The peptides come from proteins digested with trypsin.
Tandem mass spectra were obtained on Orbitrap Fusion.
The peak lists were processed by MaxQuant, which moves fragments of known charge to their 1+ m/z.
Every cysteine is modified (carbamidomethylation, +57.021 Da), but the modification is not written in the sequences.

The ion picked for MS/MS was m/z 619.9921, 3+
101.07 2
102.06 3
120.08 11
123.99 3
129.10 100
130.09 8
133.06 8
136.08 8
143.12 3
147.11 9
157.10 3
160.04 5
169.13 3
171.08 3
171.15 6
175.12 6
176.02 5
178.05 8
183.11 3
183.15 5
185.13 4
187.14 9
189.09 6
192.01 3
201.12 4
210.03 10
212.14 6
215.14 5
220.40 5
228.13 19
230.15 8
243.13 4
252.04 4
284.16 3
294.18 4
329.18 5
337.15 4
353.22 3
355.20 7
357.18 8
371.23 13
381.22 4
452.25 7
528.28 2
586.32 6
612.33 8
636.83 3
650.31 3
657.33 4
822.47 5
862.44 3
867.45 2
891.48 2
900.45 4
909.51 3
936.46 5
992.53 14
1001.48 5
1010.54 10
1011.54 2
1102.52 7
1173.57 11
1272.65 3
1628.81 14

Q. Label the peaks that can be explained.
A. 147.11 = y1 +K, 294.18 = y2 +F, 381.22 = y3 +S, 528.28 = y4 +F, 657.33 = y5 +E, 900.45 = y7 +DK, 1001.48 = y8 +T, 1102.52 = y9 +T, 1173.57 = y10 +A, 1272.65 = y11 +V, 636.83 = y11 2+, 1628.81 = y15, 230.15 = b2 +TK, 586.32 = b6, 129.10 = y1-H2O, 130.09 = y1-NH3, 212.14 = b2-H2O, 228.13 = internal GGL, 357.18 = internal GGLE, 102.06 = imm E, 120.08 = imm F

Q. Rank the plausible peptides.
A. TKGGLEVATTDKEFSFK, 99%

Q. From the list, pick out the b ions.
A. b2 and b6.

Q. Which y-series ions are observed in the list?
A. y1, y2, y3, y4, y5, y7, y8, y9, y10, y11 and y15.

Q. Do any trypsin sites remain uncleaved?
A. The chain stayed uncut after K2 and K12, which makes 2.

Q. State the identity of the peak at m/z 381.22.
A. That peak, m/z 381.22, is y3: the last 3 residues (SFK), charge 1+.